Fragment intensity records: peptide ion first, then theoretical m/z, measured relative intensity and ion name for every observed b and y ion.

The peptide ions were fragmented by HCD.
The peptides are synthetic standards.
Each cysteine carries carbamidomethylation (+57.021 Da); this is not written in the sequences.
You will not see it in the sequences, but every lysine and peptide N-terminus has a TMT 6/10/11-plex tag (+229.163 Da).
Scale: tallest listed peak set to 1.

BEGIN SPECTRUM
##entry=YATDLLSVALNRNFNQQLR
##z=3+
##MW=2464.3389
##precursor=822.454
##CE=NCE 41
m/z        INTENSITY  assignment
680.345    1.000      b4
793.429    0.540      b5
175.119    0.510      y1
393.234    0.240      b1
893.508    0.230      y15^2
906.513    0.160      b6
919.474    0.160      y7
464.271    0.150      b2
993.545    0.150      b7
805.432    0.110      y6
544.320    0.090      y4
288.203    0.080      y2
565.318    0.080      b3
658.363    0.070      y5
1037.064   0.060      y18^2
1146.121   0.050      b18^2
416.262    0.040      y3
538.291    0.040      y8^2
1075.576   0.040      y8
1163.651   0.040      b9
595.313    0.030      y9^2
651.855    0.030      y10^2
687.373    0.030      y11^2
773.943    0.030      b12^2
780.424    0.030      y13^2
830.965    0.030      b13^2
836.966    0.030      y14^2
1001.545   0.030      y17^2
1092.614   0.030      b8
END SPECTRUM

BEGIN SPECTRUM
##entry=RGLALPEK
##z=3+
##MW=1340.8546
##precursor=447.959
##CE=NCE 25
m/z        INTENSITY  assignment
602.371    1.000      y3
301.689    0.970      y3^2
370.753    0.960      b5^2
740.498    0.350      b5
314.211    0.220      b4^2
376.276    0.210      y1
505.318    0.210      y2
483.800    0.130      b7^2
627.414    0.110      b4
419.279    0.070      b6^2
358.231    0.050      y4^2
715.455    0.050      y4
222.150    0.040      b2^2
278.692    0.030      b3^2
END SPECTRUM

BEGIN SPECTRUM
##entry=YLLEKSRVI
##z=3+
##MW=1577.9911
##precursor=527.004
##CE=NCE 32
m/z        INTENSITY  assignment
416.284    1.000      y5^2
553.355    0.889      b5^2
506.318    0.500      b2
474.303    0.472      y4
593.890    0.417      y8^2
231.170    0.361      y2
132.102    0.278      y1
596.871    0.278      b6^2
393.234    0.250      b1
537.348    0.250      y7^2
619.402    0.222      b3
748.444    0.194      b4
480.806    0.139      y6^2
387.271    0.028      y3
674.921    0.028      b7^2
END SPECTRUM

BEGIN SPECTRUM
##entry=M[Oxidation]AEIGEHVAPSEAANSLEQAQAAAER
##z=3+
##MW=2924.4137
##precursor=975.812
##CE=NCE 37
m/z        INTENSITY  assignment
507.250    1.000      b7^2
876.433    1.000      b6
1742.830   0.280      y17
844.427    0.230      y8
556.784    0.210      b8^2
973.470    0.210      y9
175.119    0.200      y1
1287.629   0.200      y12
1173.586   0.190      y11
592.303    0.170      b9^2
747.391    0.170      b5
1013.492   0.160      b7
1358.666   0.160      y13
1429.703   0.160      y14
577.285    0.150      b3
716.369    0.150      y7
1086.554   0.130      y10
690.369    0.120      b4
517.273    0.110      y5
645.331    0.090      y6
1813.868   0.090      y18
446.236    0.080      y4
1112.561   0.070      b8
375.199    0.060      y3
1183.598   0.060      b9
1645.778   0.060      y16
377.206    0.040      b1
748.866    0.040      b12^2
1558.746   0.040      y15
304.162    0.030      y2
448.243    0.030      b2
819.903    0.020      b14^2
1912.936   0.010      y19
END SPECTRUM